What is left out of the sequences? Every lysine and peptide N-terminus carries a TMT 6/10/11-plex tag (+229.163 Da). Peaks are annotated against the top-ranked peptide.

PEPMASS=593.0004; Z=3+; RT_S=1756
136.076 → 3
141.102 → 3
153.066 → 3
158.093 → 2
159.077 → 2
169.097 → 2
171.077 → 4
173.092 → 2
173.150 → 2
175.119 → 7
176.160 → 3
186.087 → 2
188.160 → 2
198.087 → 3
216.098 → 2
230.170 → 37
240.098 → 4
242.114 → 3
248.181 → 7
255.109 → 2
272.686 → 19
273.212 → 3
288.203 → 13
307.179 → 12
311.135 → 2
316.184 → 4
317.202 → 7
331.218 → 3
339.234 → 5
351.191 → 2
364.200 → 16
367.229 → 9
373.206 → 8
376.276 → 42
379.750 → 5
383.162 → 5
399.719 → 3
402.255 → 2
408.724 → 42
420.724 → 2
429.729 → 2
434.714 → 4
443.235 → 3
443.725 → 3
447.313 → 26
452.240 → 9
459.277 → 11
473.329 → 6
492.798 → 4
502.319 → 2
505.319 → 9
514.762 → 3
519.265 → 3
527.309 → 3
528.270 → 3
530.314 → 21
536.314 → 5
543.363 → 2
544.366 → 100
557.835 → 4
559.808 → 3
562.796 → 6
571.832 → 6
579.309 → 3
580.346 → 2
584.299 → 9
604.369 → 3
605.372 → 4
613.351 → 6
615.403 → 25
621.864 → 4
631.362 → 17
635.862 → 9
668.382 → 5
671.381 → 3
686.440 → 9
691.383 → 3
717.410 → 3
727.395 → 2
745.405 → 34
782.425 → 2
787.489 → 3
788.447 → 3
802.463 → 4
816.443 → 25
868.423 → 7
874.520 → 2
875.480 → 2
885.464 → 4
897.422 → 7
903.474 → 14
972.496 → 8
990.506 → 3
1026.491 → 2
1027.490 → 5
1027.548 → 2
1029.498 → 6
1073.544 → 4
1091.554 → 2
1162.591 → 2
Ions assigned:
  376.276 y1 +K
  447.313 y2 +A
  544.366 y3 +P
  272.686 y3++
  615.403 y4 +A
  686.440 y5 +A
  787.489 y6 +T
  874.520 y7 +S
  331.218 b1 +T
  459.277 b2 +Q
  530.314 b3 +A
  631.362 b4 +T
  745.405 b5 +N
  816.443 b6 +A
  903.474 b7 +S
  990.506 b8 +S
  1091.554 b9 +T
  1162.591 b10 +A
  613.351 b4-H2O
  727.395 b5-H2O
  885.464 b7-H2O
  972.496 b8-H2O
  1073.544 b9-H2O
  502.319 a3
  717.410 a5
  788.447 a6
  875.480 a7
  141.102 AP-CO internal
  158.093 NA-CO internal
  159.077 AS internal
  169.097 AP internal
  173.092 AT internal
  186.087 NA internal
  198.087 TN-H2O internal
  216.098 TN internal
  230.170 tag ion
Call: TQATNASSTAAPAK - 99%
PTMs: only the fixed ones
Elemental formula: C69[13C]8H131N19[15N]2O26
Calculated mass: 1775.9783 Da
Error: +0.6 ppm
Matched intensity: 57%
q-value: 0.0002
Protein: LP21163p (RSG7, Q9VXA3)
Protein positions: 11-24
Order taken from the database: none

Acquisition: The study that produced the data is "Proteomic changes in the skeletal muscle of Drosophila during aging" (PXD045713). Sample organism: Drosophila melanogaster. Recorded for this sample: run type: fraction series; strain: w1118; material: thorax (skeletal muscle), male; mixed conditions: age 1 week and 8 weeks; fraction: 14. Peptides were generated by digestion with trypsin. The mass spectrometer used was Orbitrap Fusion, with HCD as the fragmentation method.